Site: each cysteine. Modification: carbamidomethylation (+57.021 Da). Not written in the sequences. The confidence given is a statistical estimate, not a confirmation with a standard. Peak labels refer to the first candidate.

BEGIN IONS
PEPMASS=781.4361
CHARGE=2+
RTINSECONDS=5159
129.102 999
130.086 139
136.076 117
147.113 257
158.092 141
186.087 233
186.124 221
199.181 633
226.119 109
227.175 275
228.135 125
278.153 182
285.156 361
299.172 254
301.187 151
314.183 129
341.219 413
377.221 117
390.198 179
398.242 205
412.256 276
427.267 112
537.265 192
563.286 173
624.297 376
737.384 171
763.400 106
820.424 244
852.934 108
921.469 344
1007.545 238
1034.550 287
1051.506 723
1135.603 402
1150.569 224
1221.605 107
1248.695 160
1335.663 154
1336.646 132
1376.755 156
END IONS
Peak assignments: y1-18 at 129.102 | y1-17 at 130.086 | y1 at 147.113 | b2 at 186.124 | b3-17 at 226.119 | y2 at 278.153 | b4 at 314.183 | y3 at 377.221 | b5 at 427.267 | y5 at 563.286 | y7 at 763.400 | y8 at 820.424 | y9 at 921.469 | y10 at 1034.550 | y11 at 1135.603 | y12 at 1248.695 | y14 at 1376.755
What it could be:
* GKGALTLTGSLGEVMK: almost certain, 99%
PTMs: none; Elemental formula: C67H120N18O22S; Backbone bonds with an ion: 11 of 15; Protein: Lon protease (lon, A0AAI8ML68); Species: Helicobacter cinaedi
Probably co-isolated: IINAVGEQLSFNEK, charge 2, m/z 781.42; its peaks: b2 at 227.175 | b3 at 341.219 | y3 at 390.198 | b4 at 412.256 | y4 at 537.265 | y5 at 624.297 | y6 at 737.384 | y9 at 1051.506 | y10 at 1150.569 | y11 at 1221.605 | y12 at 1335.663

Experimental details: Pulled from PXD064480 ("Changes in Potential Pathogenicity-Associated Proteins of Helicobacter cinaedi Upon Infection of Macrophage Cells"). Organism(s): Helicobacter cinaedi CCUG 18818 = ATCC BAA-847. Digestion was done with trypsin. The instrument was Q Exactive HF.